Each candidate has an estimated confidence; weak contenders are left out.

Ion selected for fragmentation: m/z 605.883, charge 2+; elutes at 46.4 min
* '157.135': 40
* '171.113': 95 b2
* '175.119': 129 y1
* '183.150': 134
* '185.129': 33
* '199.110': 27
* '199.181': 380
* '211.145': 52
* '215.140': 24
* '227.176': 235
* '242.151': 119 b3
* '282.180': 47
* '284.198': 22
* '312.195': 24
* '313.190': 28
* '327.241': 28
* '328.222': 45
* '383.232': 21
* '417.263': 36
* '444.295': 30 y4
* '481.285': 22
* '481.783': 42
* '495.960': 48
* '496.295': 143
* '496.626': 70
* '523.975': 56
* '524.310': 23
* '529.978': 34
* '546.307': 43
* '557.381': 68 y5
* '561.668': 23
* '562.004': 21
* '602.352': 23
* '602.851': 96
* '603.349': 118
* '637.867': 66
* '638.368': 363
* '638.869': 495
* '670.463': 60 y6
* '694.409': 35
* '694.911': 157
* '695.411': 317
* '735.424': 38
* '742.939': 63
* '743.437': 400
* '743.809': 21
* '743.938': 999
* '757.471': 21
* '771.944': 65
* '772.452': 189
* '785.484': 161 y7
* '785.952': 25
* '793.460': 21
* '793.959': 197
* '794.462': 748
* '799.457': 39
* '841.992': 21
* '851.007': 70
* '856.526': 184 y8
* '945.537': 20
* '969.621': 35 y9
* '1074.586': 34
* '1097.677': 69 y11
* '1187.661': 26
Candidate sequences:
* IGALADILAVVR (0.90)
Modified residues: none | Calculated monoisotopic mass: 1209.7445 Da | Share of listed intensity explained: 13% | From protein: Acetoin utilization protein AcuB (SAMN02745219_02864, A0A1M6KF41) | Location: 151-162 | Order not fixed by the main ion series: A9-V11

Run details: The sample comes from Desulfofundulus sp. TPOSR. Recorded for this sample: strain: TPOSR (DSM 110707); genome: GCF_011393055.1; material: cells; treatment: lactate (20 mM) as electron donor; time: mid-exponential phase. Digested with trypsin. Spectra were recorded on Orbitrap Exploris 480 using HCD fragmentation.